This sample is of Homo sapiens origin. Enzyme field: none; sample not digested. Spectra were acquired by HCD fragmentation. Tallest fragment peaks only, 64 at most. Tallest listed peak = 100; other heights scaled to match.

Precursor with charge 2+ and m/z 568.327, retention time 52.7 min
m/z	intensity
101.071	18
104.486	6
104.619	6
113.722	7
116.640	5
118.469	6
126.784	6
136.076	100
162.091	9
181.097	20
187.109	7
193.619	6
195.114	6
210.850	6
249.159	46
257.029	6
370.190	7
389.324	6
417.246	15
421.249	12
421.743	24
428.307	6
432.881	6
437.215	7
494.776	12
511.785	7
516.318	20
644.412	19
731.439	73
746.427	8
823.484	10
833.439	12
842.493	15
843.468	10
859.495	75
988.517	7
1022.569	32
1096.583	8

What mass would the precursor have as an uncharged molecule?
1134.639 Da, found by subtracting 1.00728 from the m/z and multiplying the difference by 2.

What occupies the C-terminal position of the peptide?
L/I (leucine or isoleucine).

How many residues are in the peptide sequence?
9 residues long.

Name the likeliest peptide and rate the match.
IYQSKVREL
Certainty: 99%
Alternative assignments: none found

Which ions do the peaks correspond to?
- 101.071: imm(Q)
- 136.076: imm(Y)
- 249.159: a2
- 417.246: y3
- 421.249: y7-H2O^2+
- 421.743: y7-NH3^2+
- 511.785: y8^2+
- 516.318: y4
- 644.412: y5
- 731.439: y6
- 859.495: y7
- 1022.569: y8

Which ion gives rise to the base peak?
m/z 136.076: imm(Y), the immonium ion of tyrosine.

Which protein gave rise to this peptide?
DNA replication licensing factor MCM3 (MCM3, P25205), residues 31 to 39.